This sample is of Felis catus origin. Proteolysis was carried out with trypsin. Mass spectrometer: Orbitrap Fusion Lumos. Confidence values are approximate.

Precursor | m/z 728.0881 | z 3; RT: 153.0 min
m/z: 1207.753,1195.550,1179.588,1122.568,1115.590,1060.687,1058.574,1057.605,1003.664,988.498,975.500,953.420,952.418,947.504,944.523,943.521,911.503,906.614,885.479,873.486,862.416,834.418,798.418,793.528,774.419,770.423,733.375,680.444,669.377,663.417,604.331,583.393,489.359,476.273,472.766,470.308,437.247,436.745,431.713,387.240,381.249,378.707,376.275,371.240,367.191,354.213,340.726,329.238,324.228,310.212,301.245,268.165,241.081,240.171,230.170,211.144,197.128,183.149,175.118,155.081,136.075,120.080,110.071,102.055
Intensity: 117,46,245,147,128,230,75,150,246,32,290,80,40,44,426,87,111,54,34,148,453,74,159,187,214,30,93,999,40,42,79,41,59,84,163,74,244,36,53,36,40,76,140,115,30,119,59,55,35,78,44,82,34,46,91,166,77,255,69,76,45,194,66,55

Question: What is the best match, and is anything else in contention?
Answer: (tmt)-VM(ox)QEEIFGPILPIVPVR (firm)

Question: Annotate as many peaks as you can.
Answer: Imm-E at 102.055 | Imm-F at 120.080 | int. GP at 155.081 | y1 at 175.118 | int. PI-CO at 183.149 | int. VP at 197.128 | int. PI at 211.144 | intact tag at 230.170 | int. GPI at 268.165 | a1 at 301.245 | int. PIV at 310.212 | int. PIL at 324.228 | b1 at 329.238 | y6++ at 340.726 | y3-NH3 at 354.213 | y3 at 371.240 | int. GPIL at 381.249 | y4 at 470.308 | b2 at 476.273 | y5 at 583.393 | b3 at 604.331 | y6-NH3 at 663.417 | b4-CH4SO at 669.377 | y6 at 680.444 | b4 at 733.375 | y7 at 793.528 | b5-CH4SO at 798.418 | a5 at 834.418 | b5 at 862.416 | y8 at 906.614 | b6-CH4SO at 911.503 | a6 at 947.504 | b6 at 975.500 | y9 at 1003.664 | b7-CH4SO at 1058.574 | y10 at 1060.687 | b8-CH4SO at 1115.590 | b7 at 1122.568 | b8 at 1179.588 | y11 at 1207.753

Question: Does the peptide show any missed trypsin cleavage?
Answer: Count: 0.

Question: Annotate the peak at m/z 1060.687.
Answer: The peak at m/z 1060.687 is assigned to y10, which represents the last 10 residues (GPILPIVPVR), charge 1+.